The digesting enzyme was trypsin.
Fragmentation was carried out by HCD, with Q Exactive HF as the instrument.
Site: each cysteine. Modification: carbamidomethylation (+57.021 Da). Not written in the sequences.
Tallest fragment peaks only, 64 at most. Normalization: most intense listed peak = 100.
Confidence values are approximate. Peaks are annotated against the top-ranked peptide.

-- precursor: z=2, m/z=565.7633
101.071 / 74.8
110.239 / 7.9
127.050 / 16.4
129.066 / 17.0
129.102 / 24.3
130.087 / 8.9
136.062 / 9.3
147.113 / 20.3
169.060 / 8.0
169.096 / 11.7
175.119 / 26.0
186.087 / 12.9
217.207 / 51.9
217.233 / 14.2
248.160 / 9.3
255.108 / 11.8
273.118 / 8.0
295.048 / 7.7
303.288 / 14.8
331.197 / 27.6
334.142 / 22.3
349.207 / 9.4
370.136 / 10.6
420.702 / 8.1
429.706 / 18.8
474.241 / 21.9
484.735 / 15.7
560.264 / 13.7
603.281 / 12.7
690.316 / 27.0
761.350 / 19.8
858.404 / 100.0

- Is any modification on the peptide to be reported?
  Modifications to report: none.

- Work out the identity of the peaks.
  101.071 (immonium Q) | 127.050 (b2-18) | 169.096 (int. PA) | 175.119 (y1) | 186.087 (int. NA) | 255.108 (b3-18) | 273.118 (b3) | 420.702 (y9-18(2+)) | 429.706 (y9(2+)) | 474.241 (y5) | 484.735 (y10-18(2+)) | 603.281 (y6) | 690.316 (y7) | 761.350 (y8) | 858.404 (y9)

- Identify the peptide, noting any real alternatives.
  GSQPASEGGNAR - 99%

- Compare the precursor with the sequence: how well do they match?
  The theoretical value, m/z 565.7629, yields a relative error of +0.7 ppm.

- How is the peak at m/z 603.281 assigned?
  The m/z 603.281 peak is y6, meaning the last 6 residues (EGGNAR), charge 1+.

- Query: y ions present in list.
  y1, y5, y6, y7, y8 and y9.